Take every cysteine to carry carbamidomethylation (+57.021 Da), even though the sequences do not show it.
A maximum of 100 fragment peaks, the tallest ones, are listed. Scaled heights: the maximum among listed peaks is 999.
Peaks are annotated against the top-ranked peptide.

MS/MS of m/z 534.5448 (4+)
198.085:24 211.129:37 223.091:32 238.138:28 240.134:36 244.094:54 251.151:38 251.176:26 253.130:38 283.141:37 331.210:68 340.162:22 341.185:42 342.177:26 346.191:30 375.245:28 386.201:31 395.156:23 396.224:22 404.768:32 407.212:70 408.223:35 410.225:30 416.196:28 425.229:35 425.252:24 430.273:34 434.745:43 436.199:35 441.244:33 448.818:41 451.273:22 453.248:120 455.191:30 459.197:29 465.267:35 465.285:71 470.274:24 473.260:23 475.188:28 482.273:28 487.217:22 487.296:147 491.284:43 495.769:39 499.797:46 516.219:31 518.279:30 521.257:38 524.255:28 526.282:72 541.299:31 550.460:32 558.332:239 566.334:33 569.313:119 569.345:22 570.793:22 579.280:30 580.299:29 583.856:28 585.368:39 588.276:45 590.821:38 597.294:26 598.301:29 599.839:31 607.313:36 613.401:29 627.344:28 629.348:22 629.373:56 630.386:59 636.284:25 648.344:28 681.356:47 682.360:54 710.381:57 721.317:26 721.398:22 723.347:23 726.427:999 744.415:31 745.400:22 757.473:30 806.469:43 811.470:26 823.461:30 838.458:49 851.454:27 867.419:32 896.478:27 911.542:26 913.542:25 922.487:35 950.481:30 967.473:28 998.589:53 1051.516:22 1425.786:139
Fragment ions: 331.210: y3 +GVR, 430.273: y4 +V, 487.296: y5 +G, 558.332: y6 +A, 629.373: y7 +A, 726.427: y8 +P, 911.542: y10 +GK, 998.589: y11 +S, 499.797: y11++, 1425.786: y15, 838.458: y17++ +HI, 597.294: b6, 710.381: b7 +I, 823.461: b8 +L, 470.274: y5-NH3, 541.299: y6-NH3, 491.284: y11-NH3++, 590.821: y13-NH3++, 648.344: y14-NH3++, 240.134: b3-H2O, 341.185: b4-H2O, 579.280: b6-H2O, 745.400: b15-NH3++, 922.487: b20-H2O++, 244.094: internal DQ, 251.151: internal HI, 340.162: internal TTH, 396.224: internal PAAGV, 453.248: internal LTTH
What it could be:
1) SGLTTHILDQASGKPAAGVGVR, probability 99%
Modified residues: none
Calculated mass: 2134.1495 Da
Bond coverage: 12 of 21
Source protein: 5-hydroxyisourate hydrolase (CC_2620, Q9A545)
Protein positions: 2-23
Protein's organism: Caulobacter vibrioides
Neutral mass: 2134.150 Da

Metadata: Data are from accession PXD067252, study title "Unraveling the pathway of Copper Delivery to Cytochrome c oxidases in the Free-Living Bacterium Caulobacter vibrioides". Organism(s): Caulobacter vibrioides NA1000. Conditions of this sample: strain: NA1000; material: whole cells. The proteins were cleaved with trypsin. Instrument used: timsTOF Pro.